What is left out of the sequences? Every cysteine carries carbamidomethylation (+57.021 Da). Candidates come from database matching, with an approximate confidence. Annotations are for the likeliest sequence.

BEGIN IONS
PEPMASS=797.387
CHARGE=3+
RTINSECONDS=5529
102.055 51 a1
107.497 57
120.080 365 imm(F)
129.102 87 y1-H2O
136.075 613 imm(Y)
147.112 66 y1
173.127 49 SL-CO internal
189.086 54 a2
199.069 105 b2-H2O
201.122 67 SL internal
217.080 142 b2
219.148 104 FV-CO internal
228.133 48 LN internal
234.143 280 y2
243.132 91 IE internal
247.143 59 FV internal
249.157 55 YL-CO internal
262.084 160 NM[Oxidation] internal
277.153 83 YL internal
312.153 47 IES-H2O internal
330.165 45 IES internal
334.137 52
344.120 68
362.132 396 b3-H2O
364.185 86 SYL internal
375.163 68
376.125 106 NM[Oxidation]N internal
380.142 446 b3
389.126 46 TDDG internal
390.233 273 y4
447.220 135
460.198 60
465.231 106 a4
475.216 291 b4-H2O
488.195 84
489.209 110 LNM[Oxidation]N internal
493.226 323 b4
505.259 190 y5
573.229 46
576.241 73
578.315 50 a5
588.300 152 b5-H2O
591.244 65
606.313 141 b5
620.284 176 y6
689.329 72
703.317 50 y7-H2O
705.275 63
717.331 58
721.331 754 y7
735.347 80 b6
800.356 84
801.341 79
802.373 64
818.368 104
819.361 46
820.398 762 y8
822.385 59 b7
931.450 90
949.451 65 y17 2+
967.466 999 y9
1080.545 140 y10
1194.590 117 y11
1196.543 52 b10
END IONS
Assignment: ESYLIESLNM[Oxidation]NLFVTDDGVSK
Conf.: 0.99
Elemental formula: C104H164N24O38S
Backbone bonds with an ion: 16 of 20
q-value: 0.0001
Source protein: Ricin B lectin domain-containing protein (AXG93_4079s1000, A0A176VUP4)
Residues: 290-310
Neutral mass: 2389.139 Da
Stretches of unproven order: E1-S2, L8-M10, G18-V19

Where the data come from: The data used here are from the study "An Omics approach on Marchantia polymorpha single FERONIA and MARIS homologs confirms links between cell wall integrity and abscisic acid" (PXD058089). Source organism: Marchantia polymorpha. Experimental condition: run type: fraction series; material: thallus with rhizoids; pooled conditions: Tak-1, Tak-2, Mpfer-1, Mpmri-1; extract: strong cation exchange fractionation; fraction: SCX fraction 6. Proteins were proteolysed with trypsin. Spectra from Q Exactive Plus, fragmentation method HCD.